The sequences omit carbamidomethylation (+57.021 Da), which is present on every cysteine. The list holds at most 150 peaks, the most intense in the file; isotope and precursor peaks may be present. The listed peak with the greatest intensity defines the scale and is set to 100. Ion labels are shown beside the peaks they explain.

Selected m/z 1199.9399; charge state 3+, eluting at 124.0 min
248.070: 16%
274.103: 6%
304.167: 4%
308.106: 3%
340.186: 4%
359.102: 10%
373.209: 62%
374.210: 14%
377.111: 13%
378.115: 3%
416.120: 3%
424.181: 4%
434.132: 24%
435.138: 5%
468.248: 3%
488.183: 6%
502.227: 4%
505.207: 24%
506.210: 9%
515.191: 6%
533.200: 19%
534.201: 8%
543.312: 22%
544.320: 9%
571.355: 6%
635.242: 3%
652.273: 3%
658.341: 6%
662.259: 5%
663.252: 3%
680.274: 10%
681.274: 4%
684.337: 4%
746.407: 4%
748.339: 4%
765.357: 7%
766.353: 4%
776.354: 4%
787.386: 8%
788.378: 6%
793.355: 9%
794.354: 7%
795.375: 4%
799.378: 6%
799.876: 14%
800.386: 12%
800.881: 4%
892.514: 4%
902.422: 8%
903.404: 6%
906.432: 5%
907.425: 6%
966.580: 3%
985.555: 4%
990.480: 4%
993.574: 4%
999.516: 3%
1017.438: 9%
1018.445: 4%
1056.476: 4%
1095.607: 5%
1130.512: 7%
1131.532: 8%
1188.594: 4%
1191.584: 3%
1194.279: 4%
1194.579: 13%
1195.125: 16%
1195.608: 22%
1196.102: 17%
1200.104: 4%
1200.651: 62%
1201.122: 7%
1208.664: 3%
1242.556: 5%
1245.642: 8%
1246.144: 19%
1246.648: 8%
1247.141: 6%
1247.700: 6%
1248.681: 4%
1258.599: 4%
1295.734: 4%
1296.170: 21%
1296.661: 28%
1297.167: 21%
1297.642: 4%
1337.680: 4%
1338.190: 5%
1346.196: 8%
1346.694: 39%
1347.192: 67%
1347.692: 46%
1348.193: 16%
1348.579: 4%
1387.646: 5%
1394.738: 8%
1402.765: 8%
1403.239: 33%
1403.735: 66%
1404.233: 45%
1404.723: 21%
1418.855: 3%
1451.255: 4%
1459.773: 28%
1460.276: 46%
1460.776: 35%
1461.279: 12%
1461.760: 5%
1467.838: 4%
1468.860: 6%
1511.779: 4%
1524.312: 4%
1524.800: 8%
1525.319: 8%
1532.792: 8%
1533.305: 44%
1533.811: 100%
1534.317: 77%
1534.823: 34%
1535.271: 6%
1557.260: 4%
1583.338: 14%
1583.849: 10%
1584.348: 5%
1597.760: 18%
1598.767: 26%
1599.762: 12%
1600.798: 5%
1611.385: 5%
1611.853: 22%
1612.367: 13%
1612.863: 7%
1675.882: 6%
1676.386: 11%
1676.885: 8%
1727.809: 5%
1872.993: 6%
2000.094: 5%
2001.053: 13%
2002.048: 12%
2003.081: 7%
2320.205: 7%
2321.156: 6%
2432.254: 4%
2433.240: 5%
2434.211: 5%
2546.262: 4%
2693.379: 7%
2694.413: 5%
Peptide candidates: unassigned

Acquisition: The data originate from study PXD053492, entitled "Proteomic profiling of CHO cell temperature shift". Taxon: Cricetulus griseus. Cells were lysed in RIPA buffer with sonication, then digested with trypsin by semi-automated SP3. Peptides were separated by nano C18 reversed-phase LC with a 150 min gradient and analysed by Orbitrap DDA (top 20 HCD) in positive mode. Sample conditions: strain: CHO-K1 (monoclonal antibody producing); material: cells; medium: SFM-II; treatment: temperature shift to 31 °C. Enzymatic digestion was performed using trypsin. The instrument was Orbitrap Eclipse, and the fragmentation method was HCD.